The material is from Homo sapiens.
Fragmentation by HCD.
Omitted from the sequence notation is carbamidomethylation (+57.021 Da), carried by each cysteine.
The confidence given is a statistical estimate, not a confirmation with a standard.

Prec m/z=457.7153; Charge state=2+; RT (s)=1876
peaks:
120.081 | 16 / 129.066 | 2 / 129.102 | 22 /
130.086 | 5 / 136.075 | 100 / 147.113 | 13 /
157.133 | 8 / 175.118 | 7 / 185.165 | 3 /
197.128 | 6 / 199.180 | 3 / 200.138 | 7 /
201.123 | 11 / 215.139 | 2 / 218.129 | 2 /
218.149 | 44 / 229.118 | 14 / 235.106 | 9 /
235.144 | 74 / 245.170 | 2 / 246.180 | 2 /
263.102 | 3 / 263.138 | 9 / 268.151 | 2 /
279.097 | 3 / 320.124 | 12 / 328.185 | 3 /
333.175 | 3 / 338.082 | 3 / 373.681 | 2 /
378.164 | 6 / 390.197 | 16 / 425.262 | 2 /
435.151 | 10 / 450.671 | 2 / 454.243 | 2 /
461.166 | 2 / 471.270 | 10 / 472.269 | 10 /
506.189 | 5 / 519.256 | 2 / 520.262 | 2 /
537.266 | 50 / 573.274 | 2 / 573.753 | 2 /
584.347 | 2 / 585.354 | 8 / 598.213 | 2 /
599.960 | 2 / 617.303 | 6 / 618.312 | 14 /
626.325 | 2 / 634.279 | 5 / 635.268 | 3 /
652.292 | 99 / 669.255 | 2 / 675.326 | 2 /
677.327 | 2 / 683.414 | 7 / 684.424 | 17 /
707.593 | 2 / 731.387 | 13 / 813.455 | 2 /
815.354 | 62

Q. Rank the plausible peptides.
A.
- VYDFGDAK - 99%

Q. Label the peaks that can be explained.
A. 120.081: imm(F); 129.102: y1-H2O; 130.086: y1-NH3; 136.075: imm(Y); 147.113: y1; 200.138: y2-H2O; 201.123: y2-NH3; 218.149: y2; 235.106: internal DF-CO; 235.144: a2; 263.102: internal DF; 263.138: b2; 279.097: internal YD; 320.124: internal DFG; 333.175: y3; 378.164: b3; 390.197: y4; 435.151: internal DFGD; 519.256: y5-H2O; 537.266: y5; 634.279: y6-H2O; 635.268: y6-NH3; 652.292: y6; 815.354: y7

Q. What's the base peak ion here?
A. The peak at m/z 136.075 is the ion imm(Y), which here means the immonium ion of tyrosine.

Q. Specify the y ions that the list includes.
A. y1, y2, y3, y4, y5, y6 and y7.

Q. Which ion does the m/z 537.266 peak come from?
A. mz=537.266; ion=y5; description=the last 5 residues (FGDAK), charge 1+